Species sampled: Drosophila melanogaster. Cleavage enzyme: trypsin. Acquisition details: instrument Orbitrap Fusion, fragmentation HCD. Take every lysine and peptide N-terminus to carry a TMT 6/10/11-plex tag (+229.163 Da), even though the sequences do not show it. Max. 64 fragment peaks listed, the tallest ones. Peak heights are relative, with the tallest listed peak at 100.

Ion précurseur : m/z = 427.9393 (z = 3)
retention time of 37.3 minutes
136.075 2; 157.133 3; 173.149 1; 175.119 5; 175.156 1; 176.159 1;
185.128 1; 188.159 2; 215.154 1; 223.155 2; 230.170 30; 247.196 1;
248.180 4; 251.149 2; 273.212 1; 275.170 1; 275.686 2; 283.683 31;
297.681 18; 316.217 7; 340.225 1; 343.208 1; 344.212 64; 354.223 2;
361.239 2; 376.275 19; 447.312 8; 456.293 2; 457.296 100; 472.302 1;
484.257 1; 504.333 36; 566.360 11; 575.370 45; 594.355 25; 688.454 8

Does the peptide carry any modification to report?
None.

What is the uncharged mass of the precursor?
1280.796 Da, from (m/z − 1.00728) × 3.

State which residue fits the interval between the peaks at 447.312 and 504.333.
The separation is 57.021, consistent with glycine (G) at residue mass 57.021.

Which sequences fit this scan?
NIHLAGAK, almost certain

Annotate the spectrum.
457.296 (b2), 344.212 (b1), 575.370 (y4), 504.333 (y3), 230.170 (cleaved tag), 594.355 (b3), 376.275 (y1), 297.681 (b3^2), 566.360 (a3), 447.312 (y2), 688.454 (y5), 316.217 (a1), 157.133 (LA-CO internal), 223.155 (IH-CO internal), 354.223 (b4^2), 251.149 (IH internal), 185.128 (LA internal)

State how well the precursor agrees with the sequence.
From the calculated m/z, 427.9396, an error of -0.8 ppm follows.

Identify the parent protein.
ArfGAP with SH3 domain, ANK repeat and PH domain-containing protein (Asap, A1Z7A6), residues 963 to 970.

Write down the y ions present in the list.
y1, y2, y3, y4 and y5.

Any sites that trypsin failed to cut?
No site was missed.